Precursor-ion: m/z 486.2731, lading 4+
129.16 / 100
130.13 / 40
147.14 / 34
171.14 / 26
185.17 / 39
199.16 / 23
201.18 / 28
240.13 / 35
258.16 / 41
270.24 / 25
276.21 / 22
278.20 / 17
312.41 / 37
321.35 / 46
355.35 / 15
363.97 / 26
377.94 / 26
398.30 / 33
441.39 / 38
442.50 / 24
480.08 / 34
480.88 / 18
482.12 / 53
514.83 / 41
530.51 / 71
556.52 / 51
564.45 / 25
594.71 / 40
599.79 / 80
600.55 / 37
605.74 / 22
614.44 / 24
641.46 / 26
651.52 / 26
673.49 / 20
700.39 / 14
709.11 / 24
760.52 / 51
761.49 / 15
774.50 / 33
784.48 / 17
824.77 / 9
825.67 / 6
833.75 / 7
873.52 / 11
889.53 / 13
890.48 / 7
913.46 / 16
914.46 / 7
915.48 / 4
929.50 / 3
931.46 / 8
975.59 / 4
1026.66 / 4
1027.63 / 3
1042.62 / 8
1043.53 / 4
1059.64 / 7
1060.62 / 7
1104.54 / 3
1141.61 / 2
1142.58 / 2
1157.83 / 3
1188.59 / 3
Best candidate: RLQKDLEGLSQRLEEK (99%)
Mods: none | Formula: C82H144N26O28 | Theoretical neutral mass: 1941.0643 Da | Mass error: -0.5 ppm | Explained intensity: 50% | Source protein: Myosin-9 (Myh9, Q8VDD5) | Protein positions: 1389-1404 | Species: Mus musculus | Observed mass: 1941.063 Da
Peak identities:
  147.14 y1
  276.21 y2
  889.53 y7
  1059.64 y9
  530.51 y9++
  1188.59 y10
  594.71 y10++
  651.52 y11++
  709.11 y12++
  270.24 b2
  398.30 b3
  641.46 b5
  321.35 b5++
  377.94 b6++
  556.52 b14+++
  599.79 b15+++
  784.48 y6-H2O
  1042.62 y9-NH3
  760.52 b13-H2O++
  129.16 a1 or y1-H2O
  482.12 prec-H2O++++
  890.48 y7 isotope
  1043.53 y9-NH3 isotope

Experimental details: Sample from Mus musculus. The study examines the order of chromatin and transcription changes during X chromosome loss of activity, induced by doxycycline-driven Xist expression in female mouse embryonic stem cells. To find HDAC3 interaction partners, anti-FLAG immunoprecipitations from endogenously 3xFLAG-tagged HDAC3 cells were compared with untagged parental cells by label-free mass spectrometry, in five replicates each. Recorded for this sample: strain: TX1072 female embryonic stem cell line or derived clone; material: embryonic stem cell nuclear extract; extract: anti-FLAG immunoprecipitation, on-bead digest. The sample was digested using trypsin. Precursors were fragmented using HCD; instrument: Orbitrap Fusion. Fragment masses are of low resolution, good to about 0.5 m/z.